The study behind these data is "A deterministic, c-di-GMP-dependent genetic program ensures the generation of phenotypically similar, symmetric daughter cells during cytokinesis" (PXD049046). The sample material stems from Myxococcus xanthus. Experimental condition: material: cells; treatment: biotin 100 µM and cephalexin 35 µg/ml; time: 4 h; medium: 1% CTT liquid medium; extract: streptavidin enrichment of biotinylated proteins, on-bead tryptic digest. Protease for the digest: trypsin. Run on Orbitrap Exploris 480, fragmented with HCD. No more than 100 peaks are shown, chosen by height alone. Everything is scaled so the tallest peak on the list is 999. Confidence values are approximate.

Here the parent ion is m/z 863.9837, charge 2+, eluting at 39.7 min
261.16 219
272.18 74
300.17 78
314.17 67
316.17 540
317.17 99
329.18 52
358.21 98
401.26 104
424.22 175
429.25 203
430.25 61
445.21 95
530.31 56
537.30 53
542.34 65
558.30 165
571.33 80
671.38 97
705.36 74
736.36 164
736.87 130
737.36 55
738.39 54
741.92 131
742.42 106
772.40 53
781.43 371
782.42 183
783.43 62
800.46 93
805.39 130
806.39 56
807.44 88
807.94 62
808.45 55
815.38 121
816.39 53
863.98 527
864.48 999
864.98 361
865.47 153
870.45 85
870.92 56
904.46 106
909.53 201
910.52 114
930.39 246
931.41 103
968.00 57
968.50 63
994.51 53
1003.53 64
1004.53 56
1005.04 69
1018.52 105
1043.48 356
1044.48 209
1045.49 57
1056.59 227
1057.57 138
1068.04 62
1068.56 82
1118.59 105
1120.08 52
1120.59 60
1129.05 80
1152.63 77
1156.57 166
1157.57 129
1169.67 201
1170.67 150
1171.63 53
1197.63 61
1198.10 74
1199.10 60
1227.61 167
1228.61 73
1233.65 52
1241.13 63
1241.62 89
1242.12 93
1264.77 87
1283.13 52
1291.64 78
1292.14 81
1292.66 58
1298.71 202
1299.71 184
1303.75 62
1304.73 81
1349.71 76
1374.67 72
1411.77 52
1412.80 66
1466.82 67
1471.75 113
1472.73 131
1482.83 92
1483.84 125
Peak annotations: {"261.16": "y2", "424.22": "y3", "537.30": "y4", "781.43": "y6", "909.53": "y7", "1056.59": "y8", "1169.67": "y9", "1298.71": "y10", "1411.77": "y11", "1482.83": "y12", "741.92": "y12^2", "807.44": "y13^2", "316.17": "b3", "429.25": "b4", "558.30": "b5", "671.38": "b6", "1303.75": "b11", "1466.82": "b12", "1152.63": "y9-NH3", "401.26": "a4", "314.17": "int ALE", "358.21": "int PFI", "445.21": "int MALE", "317.17": "b3+i", "430.25": "b4+i", "742.42": "y12^2+i", "782.42": "y6+i", "783.43": "y6+2i", "807.94": "y13^2+i", "808.45": "y13^2+2i", "1170.67": "y9+i", "1299.71": "y10+i", "1483.84": "y12+i"}
Peptide call: IMALELFKPFIYNK
Chance of being right: 0.99
Modified residues: none
Formula: C85H131N17O19S
Theoretical neutral mass: 1725.9528 Da
Intensity explained: 38%
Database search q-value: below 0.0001
Protein match: DNA-directed RNA polymerase subunit beta' (rpoC, Q1D7U2)
Protein positions: 372-385
Observed mass: 1725.953 Da
Likely also present: IAAPFAILDSMYTASR, charge 2, m/z 863.94; its peaks: b6 571.33, y8 930.39, y9 1043.48, y10 1156.57, y11 1227.61, y12 1374.67